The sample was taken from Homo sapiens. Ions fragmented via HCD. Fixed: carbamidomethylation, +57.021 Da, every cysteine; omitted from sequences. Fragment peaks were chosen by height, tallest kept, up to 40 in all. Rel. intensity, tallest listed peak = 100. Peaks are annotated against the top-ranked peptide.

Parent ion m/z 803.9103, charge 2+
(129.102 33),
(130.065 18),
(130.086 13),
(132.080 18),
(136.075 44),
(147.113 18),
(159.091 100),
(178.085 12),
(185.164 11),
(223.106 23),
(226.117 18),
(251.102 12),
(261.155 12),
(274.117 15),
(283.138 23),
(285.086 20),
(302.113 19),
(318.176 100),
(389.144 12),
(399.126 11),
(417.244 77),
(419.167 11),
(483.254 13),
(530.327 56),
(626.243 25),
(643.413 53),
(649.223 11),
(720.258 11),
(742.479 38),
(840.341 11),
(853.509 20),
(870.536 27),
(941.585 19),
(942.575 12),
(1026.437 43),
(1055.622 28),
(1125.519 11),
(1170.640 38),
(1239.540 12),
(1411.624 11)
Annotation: 129.10 [y1-H2O] | 130.09 [y1-NH3] | 136.08 [imm Y] | 147.11 [y1] | 159.09 [imm W] | 223.11 [a2] | 251.10 [b2] | 261.16 [y2] | 274.12 [int(SW)] | 302.11 [int(WD)] | 318.18 [y3] | 389.14 [int(SWD)] | 417.24 [y4] | 419.17 [b3-H2O] | 530.33 [y5] | 643.41 [y6] | 649.22 [b5-NH3] | 720.26 [b6-NH3] | 742.48 [y7] | 853.51 [y8-NH3] | 870.54 [y8] | 1055.62 [y10] | 1170.64 [y11]
Proposed sequence: YSWDNAQVLLVGNK
Assignment confidence: 50%
Other contenders: YSWDNAQVILVGNK (prob. 50%)
Leucine and isoleucine cannot be told apart here.
Observed mass: 1605.806 Da